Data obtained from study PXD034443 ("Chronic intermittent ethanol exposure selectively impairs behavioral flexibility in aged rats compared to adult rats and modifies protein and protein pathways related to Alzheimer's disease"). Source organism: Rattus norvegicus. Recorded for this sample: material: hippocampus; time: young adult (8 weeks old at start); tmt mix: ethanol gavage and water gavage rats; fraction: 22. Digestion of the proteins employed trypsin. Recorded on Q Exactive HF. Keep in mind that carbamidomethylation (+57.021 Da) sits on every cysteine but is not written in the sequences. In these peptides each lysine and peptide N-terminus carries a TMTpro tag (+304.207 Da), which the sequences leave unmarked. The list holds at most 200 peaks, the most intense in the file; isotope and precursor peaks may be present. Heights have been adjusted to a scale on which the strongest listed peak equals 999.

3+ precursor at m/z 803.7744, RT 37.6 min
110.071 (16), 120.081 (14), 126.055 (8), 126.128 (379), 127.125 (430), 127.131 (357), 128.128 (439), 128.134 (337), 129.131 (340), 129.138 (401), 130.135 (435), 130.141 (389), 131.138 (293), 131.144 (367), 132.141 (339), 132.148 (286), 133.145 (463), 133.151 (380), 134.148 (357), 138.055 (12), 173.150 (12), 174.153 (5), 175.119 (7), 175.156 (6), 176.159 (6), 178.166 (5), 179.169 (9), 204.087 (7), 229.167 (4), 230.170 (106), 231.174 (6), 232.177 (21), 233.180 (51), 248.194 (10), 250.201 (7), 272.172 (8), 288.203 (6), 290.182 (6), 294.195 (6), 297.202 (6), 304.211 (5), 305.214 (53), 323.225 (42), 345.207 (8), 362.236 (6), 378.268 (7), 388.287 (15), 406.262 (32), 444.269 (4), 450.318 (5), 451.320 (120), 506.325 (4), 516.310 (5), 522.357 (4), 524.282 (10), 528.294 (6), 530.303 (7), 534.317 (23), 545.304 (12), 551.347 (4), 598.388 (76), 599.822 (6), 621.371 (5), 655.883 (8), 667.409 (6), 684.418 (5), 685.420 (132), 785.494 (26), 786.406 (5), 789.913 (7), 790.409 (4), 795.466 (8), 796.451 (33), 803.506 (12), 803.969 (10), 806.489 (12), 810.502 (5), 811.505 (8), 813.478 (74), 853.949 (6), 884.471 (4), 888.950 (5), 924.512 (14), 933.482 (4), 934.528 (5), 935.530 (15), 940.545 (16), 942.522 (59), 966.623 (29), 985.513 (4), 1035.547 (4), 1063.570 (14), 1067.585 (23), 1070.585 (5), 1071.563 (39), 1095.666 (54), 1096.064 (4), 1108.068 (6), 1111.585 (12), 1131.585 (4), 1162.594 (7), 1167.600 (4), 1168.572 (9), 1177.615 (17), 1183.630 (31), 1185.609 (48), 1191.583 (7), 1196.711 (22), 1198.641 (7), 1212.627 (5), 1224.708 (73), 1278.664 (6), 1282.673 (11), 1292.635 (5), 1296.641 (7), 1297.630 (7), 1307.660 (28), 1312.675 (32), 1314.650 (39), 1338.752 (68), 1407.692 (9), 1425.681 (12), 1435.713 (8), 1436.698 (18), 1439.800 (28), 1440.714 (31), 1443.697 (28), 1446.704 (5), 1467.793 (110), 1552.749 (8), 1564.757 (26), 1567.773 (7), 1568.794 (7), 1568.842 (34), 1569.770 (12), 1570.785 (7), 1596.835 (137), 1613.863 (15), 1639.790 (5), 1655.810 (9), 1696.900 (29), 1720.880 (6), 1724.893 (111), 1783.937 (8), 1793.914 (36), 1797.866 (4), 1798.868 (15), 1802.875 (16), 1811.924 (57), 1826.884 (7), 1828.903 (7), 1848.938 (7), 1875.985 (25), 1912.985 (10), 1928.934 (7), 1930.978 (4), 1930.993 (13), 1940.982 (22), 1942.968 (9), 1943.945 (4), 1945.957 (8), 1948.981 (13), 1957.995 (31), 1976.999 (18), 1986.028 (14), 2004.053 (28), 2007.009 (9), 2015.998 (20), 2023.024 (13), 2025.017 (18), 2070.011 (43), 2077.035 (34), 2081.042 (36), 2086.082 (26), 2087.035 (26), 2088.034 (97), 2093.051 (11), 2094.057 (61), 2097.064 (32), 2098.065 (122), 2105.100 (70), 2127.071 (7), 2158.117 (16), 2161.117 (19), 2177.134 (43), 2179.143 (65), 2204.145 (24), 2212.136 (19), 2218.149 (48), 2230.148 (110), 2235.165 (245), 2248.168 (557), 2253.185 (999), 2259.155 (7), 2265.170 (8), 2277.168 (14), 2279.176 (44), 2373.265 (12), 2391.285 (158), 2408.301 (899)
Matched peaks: 133.145 -> reporter, 128.128 -> reporter, 130.135 -> reporter, 127.125 -> reporter, 129.138 -> reporter, 130.141 -> reporter, 133.151 -> reporter, 126.128 -> reporter, 131.144 -> reporter, 127.131 -> reporter, 134.148 -> reporter, 129.131 -> reporter, 132.141 -> reporter, 128.134 -> reporter, 131.138 -> reporter, 132.148 -> reporter, 1596.835 -> b8, 685.420 -> y3, 451.320 -> y1, 1724.893 -> b9, 1467.793 -> b7, 598.388 -> y2, 813.478 -> y4, 1224.708 -> b5, 1338.752 -> b6, 942.522 -> y5, 1811.924 -> b10, 1095.666 -> b4, 305.214 -> whole tag, 1185.609 -> y7, 1314.650 -> y8, 1071.563 -> y6, 1793.914 -> b10-H2O, 1568.842 -> a8, 796.451 -> y4-NH3, 406.262 -> b1, 966.623 -> b3, 1696.900 -> a9, 1443.697 -> y9, 2004.053 -> y11, 1439.800 -> a7, 1875.985 -> y10, 534.317 -> b2, 1196.711 -> a5, 1940.982 -> b11-H2O, 924.512 -> y5-H2O, 120.081 -> immonium F, 1986.028 -> y11-H2O, 1425.681 -> y9-H2O, 1168.572 -> y7-NH3, 1783.937 -> a10, 795.466 -> y4-H2O, 378.268 -> a1, 1296.641 -> y8-H2O, 789.913 -> b8-H2O^2, 853.949 -> b9-H2O^2, 667.409 -> y3-H2O, 516.310 -> b2-H2O, 506.325 -> a2, 1167.600 -> y7-H2O, 790.409 -> b8-H2O^2 iso1
Assignment: TQKEENEEQSFK
Confidence: 0.99
PTMs: only the fixed ones
Formula: C86[13C]21H172N20[15N]6O35
Share of listed intensity explained: 60%
Bonds covered: 11 of 11
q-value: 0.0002
Organism: Rattus norvegicus
Order not fixed by the main ion series: none